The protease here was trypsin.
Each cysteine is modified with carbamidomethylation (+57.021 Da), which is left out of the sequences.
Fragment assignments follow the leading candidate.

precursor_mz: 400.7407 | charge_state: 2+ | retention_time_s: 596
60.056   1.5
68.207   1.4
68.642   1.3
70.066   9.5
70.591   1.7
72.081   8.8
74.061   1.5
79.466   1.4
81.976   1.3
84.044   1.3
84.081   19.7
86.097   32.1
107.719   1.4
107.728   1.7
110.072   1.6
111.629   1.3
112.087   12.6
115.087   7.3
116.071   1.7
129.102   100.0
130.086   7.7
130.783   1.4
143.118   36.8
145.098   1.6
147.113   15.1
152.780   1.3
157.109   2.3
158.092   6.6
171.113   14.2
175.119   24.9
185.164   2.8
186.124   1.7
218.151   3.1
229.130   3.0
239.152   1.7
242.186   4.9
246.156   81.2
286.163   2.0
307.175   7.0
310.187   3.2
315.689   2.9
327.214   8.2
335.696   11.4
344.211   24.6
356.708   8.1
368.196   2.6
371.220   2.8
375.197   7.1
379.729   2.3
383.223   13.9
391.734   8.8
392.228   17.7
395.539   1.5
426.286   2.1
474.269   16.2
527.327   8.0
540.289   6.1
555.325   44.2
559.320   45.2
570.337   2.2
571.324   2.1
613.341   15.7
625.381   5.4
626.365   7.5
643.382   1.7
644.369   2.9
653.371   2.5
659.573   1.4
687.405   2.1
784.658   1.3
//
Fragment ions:
V immonium	72.081
E-H2O immonium	84.044
R-NH3 immonium	112.087
a2	143.118
y1-H2O	157.109
y1-NH3	158.092
b2	171.113
y1	175.119
y2-NH3	229.130
y2	246.156
y5-NH3^2	307.175
b3-NH3	310.187
y5^2	315.689
b3	327.214
y6-NH3^2	356.708
y3	375.197
precursor-H2O^2	391.734
precursor-NH3^2	392.228
b4	426.286
y4	474.269
a5	527.327
b5	555.325
y5-NH3	613.341
b6	626.365
Match: AVRVEAR - fairly confident
PTMs: none
Calculated mass: 799.4664 Da
Share of listed intensity explained: 49%
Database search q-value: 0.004
Organism: Homo sapiens
Residues the ladder does not order: A1-V2